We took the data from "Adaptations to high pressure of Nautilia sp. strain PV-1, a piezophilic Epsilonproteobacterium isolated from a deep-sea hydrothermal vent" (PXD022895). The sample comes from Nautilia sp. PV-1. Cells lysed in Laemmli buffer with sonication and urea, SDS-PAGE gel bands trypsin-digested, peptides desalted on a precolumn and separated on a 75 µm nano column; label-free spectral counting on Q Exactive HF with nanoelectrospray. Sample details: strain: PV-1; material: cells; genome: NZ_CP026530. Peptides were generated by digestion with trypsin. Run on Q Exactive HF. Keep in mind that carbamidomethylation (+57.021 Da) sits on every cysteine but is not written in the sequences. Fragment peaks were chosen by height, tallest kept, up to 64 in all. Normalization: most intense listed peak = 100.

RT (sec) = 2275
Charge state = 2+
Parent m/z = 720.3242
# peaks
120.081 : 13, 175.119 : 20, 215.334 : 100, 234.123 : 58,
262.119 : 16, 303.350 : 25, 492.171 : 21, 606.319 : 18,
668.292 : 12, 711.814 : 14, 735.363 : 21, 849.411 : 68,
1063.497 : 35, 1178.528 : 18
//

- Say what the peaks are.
  849.411 (y(7)), 234.123 (a(2)), 1063.497 (y(9)), 735.363 (y(6)), 492.171 (b(4)), 175.119 (y(1)), 606.319 (y(5)), 1178.528 (y(10)), 262.119 (b(2)), 711.814 (precursor-17^2), 120.081 (imm(F))

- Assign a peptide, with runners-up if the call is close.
  NFDDVNESDTKR
P(correct): 99%

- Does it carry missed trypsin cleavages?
  Missed sites: 1, after K11.

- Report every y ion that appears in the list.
  y1, y5, y6, y7, y9 and y10.

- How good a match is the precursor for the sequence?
  That is an error of +1.0 ppm, since the calculated m/z is 720.3235.